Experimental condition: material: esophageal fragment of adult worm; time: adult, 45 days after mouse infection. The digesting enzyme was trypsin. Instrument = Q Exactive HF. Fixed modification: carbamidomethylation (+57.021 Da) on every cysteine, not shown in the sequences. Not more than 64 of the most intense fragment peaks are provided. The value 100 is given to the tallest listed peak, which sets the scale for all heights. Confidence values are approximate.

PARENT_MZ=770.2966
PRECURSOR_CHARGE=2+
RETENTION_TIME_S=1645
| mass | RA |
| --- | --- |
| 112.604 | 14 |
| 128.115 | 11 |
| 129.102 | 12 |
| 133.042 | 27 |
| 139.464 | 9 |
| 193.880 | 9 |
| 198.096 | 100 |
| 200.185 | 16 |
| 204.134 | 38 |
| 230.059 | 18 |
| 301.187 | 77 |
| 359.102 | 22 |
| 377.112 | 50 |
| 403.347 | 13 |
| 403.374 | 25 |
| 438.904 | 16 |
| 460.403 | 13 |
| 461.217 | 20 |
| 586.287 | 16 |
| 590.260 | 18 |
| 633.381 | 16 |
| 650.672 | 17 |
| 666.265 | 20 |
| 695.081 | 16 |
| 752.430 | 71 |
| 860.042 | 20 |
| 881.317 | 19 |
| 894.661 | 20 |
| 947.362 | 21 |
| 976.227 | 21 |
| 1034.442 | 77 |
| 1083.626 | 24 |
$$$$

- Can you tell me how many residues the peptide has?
  Length: 13 residues.

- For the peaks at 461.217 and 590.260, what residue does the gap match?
  A gap of 129.043 fits glutamate (E), residue mass 129.043.

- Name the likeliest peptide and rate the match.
  1. CDTEGNCIECPGK (very high)

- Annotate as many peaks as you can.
  1034.44 is y9, 301.19 is y3, 377.11 is b3, 204.13 is y2, 133.04 is a1, 359.10 is b3-H2O, 461.22 is y4, 590.26 is y5, 129.10 is y1-H2O

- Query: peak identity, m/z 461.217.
  The identity of the m/z 461.217 peak is y4: the last 4 residues (CPGK), charge 1+.